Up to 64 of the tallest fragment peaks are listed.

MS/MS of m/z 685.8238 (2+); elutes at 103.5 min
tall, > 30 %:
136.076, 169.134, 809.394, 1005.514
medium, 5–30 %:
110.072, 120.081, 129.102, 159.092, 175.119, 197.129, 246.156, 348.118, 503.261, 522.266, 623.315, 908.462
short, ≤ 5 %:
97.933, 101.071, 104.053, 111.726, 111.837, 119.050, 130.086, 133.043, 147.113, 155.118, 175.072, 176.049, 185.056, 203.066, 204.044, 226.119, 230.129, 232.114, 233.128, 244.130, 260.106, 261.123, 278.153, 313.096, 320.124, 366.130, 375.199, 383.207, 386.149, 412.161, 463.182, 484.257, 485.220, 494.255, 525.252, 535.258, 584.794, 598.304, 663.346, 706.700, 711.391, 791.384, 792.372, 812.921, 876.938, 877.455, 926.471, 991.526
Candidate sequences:
- DSYPVWTFEAR: confident, 99%
Calculated monoisotopic mass: 1369.6303 Da | Error: +2.0 ppm | Explained intensity: 76% | Bonds covered: 9 of 10 | Neutral mass: 1369.633 Da
Assignments:
ion	m/z
F immonium	120.081
Y immonium	136.076
W immonium	159.092
internal PV-CO	169.134
a2	175.072
y1	175.119
b2-H2O	185.056
internal PV	197.129
b2	203.066
internal YP-CO	233.128
y2	246.156
internal YP	261.123
b3-H2O	348.118
b3	366.130
y3	375.199
internal PVW	383.207
b4	463.182
internal PVWT	484.257
y8-H2O++	494.255
y8++	503.261
y4	522.266
y9++	584.794
y5	623.315
y6-H2O	791.384
y6-NH3	792.372
y6	809.394
y7	908.462
y8	1005.514

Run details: The origin of the sample is Nematostella vectensis. The protein sample was treated with trypsin for digestion. The instrument in this experiment was Q Exactive; ions were fragmented by HCD.